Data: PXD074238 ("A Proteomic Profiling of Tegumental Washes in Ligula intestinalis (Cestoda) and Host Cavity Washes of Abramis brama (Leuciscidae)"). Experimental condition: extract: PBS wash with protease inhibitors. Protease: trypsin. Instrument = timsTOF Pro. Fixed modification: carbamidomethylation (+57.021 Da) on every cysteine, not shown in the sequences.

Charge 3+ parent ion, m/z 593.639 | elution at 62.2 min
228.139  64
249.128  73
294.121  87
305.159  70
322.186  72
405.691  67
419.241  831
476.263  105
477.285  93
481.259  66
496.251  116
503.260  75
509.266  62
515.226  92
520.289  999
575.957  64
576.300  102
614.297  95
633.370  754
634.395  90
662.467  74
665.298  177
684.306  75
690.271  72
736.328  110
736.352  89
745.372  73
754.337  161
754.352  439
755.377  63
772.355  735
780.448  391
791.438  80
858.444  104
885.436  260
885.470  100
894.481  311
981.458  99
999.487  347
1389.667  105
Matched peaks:
* 249.13 = a2
* 305.16 = y2-17
* 322.19 = y2
* 419.24 = y3
* 503.26 = y4-17
* 520.29 = y4
* 614.30 = b5
* 633.37 = y5
* 754.35 = b7-18
* 772.36 = b7
* 780.45 = y6
* 885.44 = b8
* 894.48 = y7
* 999.49 = b9
Call: EFIHSSAINFLTPFR (confidence 99%)
Elemental formula: C84H123N21O22
Calculated monoisotopic mass: 1777.9152 Da
Share of listed intensity explained: 70%
Bonds covered: 8 of 14
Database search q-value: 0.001
Precursor neutral mass: 1777.895 Da
Residues whose order the peaks leave open: E1-S5, S6-A7, F14-R15